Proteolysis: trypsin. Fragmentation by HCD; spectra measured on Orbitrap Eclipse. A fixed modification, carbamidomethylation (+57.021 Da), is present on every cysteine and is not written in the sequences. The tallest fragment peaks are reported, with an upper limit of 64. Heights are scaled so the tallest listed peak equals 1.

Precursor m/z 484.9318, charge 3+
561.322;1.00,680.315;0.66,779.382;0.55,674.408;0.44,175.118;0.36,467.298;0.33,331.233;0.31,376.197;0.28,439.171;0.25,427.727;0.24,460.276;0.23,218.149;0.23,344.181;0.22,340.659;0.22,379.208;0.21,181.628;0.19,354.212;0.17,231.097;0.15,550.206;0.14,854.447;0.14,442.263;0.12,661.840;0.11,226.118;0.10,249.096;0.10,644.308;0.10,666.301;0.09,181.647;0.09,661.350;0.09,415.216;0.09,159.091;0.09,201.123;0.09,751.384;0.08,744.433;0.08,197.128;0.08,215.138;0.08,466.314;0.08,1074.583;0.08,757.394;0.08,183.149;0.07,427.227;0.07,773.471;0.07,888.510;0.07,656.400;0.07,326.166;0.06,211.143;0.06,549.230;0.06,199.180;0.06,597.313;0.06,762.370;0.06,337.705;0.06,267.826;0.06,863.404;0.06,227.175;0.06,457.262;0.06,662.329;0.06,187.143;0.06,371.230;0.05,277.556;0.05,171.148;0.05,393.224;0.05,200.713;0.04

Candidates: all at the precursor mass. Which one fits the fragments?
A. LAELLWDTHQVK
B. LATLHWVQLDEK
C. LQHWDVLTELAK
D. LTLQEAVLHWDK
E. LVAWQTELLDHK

C - LQHWDVLTELAK. Matched fragment ions of the b and y series: 0 for A, 0 for B, 13 for C, 1 for D and 0 for E.

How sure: 99%
Peak identities: 218.149 y2 +AK | 331.233 y3 +L | 460.276 y4 +E | 561.322 y5 +T | 674.408 y6 +L | 337.705 y6++ | 773.471 y7 +V | 888.510 y8 +D | 1074.583 y9 +W | 379.208 b3 +LQH | 680.315 b5 +WD | 340.659 b5++ | 779.382 b6 +V | 201.123 y2-NH3 | 442.263 y4-H2O | 656.400 y6-H2O | 597.313 y10-H2O++ | 661.350 y11-H2O++ | 661.840 y11-NH3++ | 751.384 a6 | 187.143 internal LT-CO | 197.128 internal LT-H2O | 215.138 internal LT | 231.097 internal TE | 344.181 internal LTE | 415.216 internal TELA | 439.171 internal HWD | 457.262 internal LTEL | 159.091 imm. W